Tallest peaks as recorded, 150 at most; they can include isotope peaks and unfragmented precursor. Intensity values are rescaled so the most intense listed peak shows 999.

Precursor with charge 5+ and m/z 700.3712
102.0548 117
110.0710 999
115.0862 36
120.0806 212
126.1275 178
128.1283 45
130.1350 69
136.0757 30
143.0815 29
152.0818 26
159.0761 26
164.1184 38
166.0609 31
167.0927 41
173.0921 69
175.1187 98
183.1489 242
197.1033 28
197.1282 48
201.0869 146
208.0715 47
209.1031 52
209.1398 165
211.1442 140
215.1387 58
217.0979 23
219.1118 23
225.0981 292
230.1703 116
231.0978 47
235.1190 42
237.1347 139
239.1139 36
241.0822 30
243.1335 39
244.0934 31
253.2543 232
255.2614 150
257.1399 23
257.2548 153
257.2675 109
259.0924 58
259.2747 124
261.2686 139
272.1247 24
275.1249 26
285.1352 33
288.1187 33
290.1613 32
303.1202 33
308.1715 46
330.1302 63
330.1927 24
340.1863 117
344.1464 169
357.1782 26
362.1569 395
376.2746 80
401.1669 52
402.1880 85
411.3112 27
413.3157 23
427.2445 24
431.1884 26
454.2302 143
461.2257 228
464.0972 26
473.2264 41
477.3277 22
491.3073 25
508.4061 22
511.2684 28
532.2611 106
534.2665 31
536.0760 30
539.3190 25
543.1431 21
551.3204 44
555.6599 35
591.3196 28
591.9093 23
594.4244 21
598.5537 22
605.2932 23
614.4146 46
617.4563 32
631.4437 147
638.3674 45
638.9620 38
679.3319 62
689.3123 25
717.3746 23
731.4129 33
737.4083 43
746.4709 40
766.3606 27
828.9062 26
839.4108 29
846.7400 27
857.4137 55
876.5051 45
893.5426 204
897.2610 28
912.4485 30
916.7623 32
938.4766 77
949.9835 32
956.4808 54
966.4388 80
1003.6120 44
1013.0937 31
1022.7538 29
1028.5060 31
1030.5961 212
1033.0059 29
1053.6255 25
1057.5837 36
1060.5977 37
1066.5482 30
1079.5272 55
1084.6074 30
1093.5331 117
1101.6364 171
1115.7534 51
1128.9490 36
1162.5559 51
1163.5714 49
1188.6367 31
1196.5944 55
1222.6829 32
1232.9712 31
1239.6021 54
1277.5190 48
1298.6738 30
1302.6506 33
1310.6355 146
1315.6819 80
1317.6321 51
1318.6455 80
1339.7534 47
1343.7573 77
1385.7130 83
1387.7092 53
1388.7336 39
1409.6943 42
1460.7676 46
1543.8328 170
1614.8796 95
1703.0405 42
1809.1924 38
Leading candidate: SHHVAFSAELTHPIENIAAEEIAHFDK[+229.1629]VR (confidence 0.99)
Modifications: a TMT 6/10/11-plex tag on K27
Formula: C154[13C]4H242N43[15N]O46
Share of listed intensity explained: 63%
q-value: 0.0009
Neutral mass: 3496.820 Da
Order not shown by the fragments: S1-H2, A8-E9, T11-H12, P13-E15, N16-I17, A19-E20, E21-I22, K27-V28
Annotation: 102.0548 (imm. E) | 110.0710 (imm. H) | 115.0862 (internal AA-CO) | 120.0806 (imm. F) | 126.1275 (reporter ion) | 128.1283 (reporter ion) | 130.1350 (reporter ion) | 143.0815 (internal AA) | 159.0761 (internal SA) | 173.0921 (internal AE-CO) | 175.1187 (y1) | 183.1489 (internal PI-CO) | 197.1033 (a2) | 197.1282 (internal LT-H2O) | 201.0869 (internal AE) | 209.1031 (internal AH) | 209.1398 (internal HV-CO) | 211.1442 (internal PI) | 215.1387 (internal LT) | 219.1118 (internal AF) | 225.0981 (b2) | 230.1703 (intact tag) | 231.0978 (internal EE-CO) | 235.1190 (internal HP) | 237.1347 (internal HV) | 239.1139 (internal TH) | 241.0822 (internal EE-H2O) | 243.1335 (internal EL) | 244.0934 (internal EN) | 257.1399 (internal HF-CO) | 259.0924 (internal EE) | 272.1247 (internal AAE) | 275.1249 (internal HH) | 285.1352 (internal HF) | 288.1187 (internal SAE) | 308.1715 (internal HVA) | 330.1302 (internal AEE) | 340.1863 (internal PIE) | 344.1464 (b3-H2O) | 357.1782 (internal IEN) | 362.1569 (b3) | 401.1669 (internal AAEE) | 454.2302 (internal PIEN) | 461.2257 (b4) | 532.2611 (b5) | 551.3204 (y7++) | 614.4146 (y3-NH3) | 631.4437 (y3) | 679.3319 (b6) | 746.4709 (y4) | 766.3606 (b7) | 828.9062 (b15++) | 876.5051 (y5-NH3) | 893.5426 (y5) | 966.4388 (b9) | 1030.5961 (y6) | 1079.5272 (b10) | 1084.6074 (y7-NH3) | 1101.6364 (y7) | 1162.5559 (b11-H2O) | 1317.6321 (b12) | 1318.6455 (b12 isotope) | 1343.7573 (y9) | 1543.8328 (y11) | 1614.8796 (y12)

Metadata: The sample material stems from Mytilus galloprovincialis. The protease here was trypsin. The measurements were made on LTQ Orbitrap Elite.